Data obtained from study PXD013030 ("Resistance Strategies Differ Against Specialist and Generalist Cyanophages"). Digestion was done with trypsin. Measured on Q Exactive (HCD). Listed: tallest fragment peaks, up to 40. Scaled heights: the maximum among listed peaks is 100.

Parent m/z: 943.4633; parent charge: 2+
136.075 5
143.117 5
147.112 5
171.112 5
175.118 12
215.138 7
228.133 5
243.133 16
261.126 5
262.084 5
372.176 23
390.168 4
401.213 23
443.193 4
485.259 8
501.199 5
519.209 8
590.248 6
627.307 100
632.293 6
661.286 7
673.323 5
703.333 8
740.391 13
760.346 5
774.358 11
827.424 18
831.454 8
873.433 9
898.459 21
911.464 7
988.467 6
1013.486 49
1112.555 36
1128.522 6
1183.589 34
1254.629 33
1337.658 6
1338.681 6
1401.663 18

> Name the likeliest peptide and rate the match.
1. IEELM(ox)AAVDASIPEPER | 99%

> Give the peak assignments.
y5 (627.307); y9 (1013.486); y10 (1112.555); y11 (1183.589); y12 (1254.629); b3 (372.176); y3 (401.213); y8 (898.459); y7 (827.424); y13 (1401.663); b2 (243.133); y6 (740.391); y1 (175.118); b8 (873.433); b4 (485.259); b6 (703.333); internal EELM(ox) (519.209); a2 (215.138); precursor-CH4SO++ (911.464); b5 (632.293); b9 (988.467); b11-H2O (1128.522); y13-CH4SO (1337.658); internal AV-CO (143.117); internal AV (171.112); internal LM(ox) (261.126); internal ELM(ox) (390.168)

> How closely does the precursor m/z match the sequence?
A theoretical m/z of 943.4642 puts the error at -1.0 ppm.

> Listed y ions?
y1, y3, y5, y6, y7, y8, y9, y10, y11, y12 and y13.

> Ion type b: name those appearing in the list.
b2, b3, b4, b5, b6, b8 and b9.